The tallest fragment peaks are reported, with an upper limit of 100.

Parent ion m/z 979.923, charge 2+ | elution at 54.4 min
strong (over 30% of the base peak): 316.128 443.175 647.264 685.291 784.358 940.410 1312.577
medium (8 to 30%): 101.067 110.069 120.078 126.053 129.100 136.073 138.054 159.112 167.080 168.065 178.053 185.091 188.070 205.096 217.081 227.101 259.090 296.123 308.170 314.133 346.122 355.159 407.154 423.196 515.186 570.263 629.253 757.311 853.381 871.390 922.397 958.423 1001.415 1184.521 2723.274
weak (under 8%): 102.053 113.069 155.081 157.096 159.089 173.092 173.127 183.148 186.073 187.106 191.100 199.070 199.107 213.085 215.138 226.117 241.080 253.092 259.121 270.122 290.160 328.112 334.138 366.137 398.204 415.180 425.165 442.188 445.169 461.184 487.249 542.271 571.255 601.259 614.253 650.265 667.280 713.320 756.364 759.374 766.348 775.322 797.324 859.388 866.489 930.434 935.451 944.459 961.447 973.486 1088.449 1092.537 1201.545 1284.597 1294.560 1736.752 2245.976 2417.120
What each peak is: 205.096 y1, 334.138 y2, 647.264 y5, 775.322 y6, 1001.415 y8, 1088.449 y9, 308.170 b3, 423.196 b4, 570.263 b5, 685.291 b6, 784.358 b7, 871.390 b8, 958.423 b9, 1184.521 b11, 1312.577 b12, 316.128 y2-H2O, 445.169 y3-H2O, 629.253 y5-H2O, 757.311 y6-H2O, 290.160 b3-H2O, 667.280 b6-H2O, 766.348 b7-H2O, 853.381 b8-H2O, 940.410 b9-H2O, 1294.560 b12-H2O, 542.271 a5, 756.364 a7, 157.096 SP-CO internal, 159.112 VS-CO internal, 167.080 SP-H2O internal, 185.091 SP internal, 187.106 VS internal, 199.070 SE-H2O internal, 199.107 PE-CO internal, 217.081 SE internal, 226.117 QP internal, 227.101 PE internal, 241.080 EE-H2O internal, 253.092 HD internal, 259.090 EE internal, 296.123 SPE-H2O internal, 314.133 SPE internal, 328.112 SEE-H2O internal, 346.122 SEE internal, 355.159 PEQ internal, 442.188 SPEQ internal, 443.175 PSEE internal, 515.186 HDFD internal, 102.053 imm. E, 110.069 imm. H, 120.078 imm. F, 159.089 imm. W
Best hit: AVHDFDVSSPEQPSEEW
Confidence: 0.99
Formula: C86H119N21O32
Intensity explained: 72%
Backbone bonds with an ion: 11 of 16
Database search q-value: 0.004
Protein: Protein Niban 1 (Niban1, Q3UW53)
Measured neutral mass: 1957.831 Da
Order not shown by the fragments: A1-H3, P10-E11, P13-E15

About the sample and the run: The material is from Mus musculus. FACS-sorted cells or tissue homogenised in 6 M guanidine HCl, 80% acetonitrile precipitation, HLB µElution SPE, reduction and alkylation; nano-flow LC-MS/MS on Q Exactive Plus, data-dependent acquisition, PEAKS identification. Prep note: protease digestion skipped.